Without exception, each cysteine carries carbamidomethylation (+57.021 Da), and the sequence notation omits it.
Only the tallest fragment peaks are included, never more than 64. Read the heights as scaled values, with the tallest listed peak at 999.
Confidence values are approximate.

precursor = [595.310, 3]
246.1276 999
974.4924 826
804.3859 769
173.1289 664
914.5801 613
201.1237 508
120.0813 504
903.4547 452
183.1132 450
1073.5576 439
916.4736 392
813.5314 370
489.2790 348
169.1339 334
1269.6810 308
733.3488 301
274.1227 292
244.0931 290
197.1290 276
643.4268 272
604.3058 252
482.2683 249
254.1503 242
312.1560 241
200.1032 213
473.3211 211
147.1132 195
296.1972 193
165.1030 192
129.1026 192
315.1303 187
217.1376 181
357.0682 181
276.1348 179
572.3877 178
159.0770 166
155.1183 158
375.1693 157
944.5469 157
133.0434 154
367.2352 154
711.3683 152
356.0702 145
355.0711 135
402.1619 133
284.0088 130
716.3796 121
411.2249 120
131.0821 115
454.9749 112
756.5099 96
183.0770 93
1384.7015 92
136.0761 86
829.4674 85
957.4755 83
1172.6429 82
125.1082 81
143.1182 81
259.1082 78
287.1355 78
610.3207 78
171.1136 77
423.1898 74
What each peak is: y1 +K 147.1132, y4 +GRE 489.2790, y5 +D 604.3058, y6 +E 733.3488, y7 +A 804.3859, y8 +V 903.4547, y9 +A 974.4924, y10 +V 1073.5576, y12 +PV 1269.6810, y13 +D 1384.7015, b2 +LS 201.1237, b7 711.3683, y1-H2O 129.1026, b2-H2O 183.1132, b3-H2O 254.1503, a2 173.1289, SAQ internal 287.1355, PVV internal 296.1972, DPV internal 312.1560, AQD internal 315.1303, PVVA internal 367.2352, SAQD internal 402.1619, DPVV internal 411.2249
Assignment: LSAQDPVVAVAEDGREK
Confidence in the match: almost certain
PTMs: none; Calculated mass: 1782.9112 Da; Share of listed intensity explained: 46%; Protein: Solute carrier family 38 member 10 (SLC38A10, Q9HBR0); Precursor neutral mass: 1782.908 Da

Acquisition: The biological source of the sample is Homo sapiens. The sample: strain: HEK293T; material: cells; method: Q Exactive, data-dependent MS/MS. Enzyme used for proteolysis: trypsin. For these spectra the fragmentation method was HCD.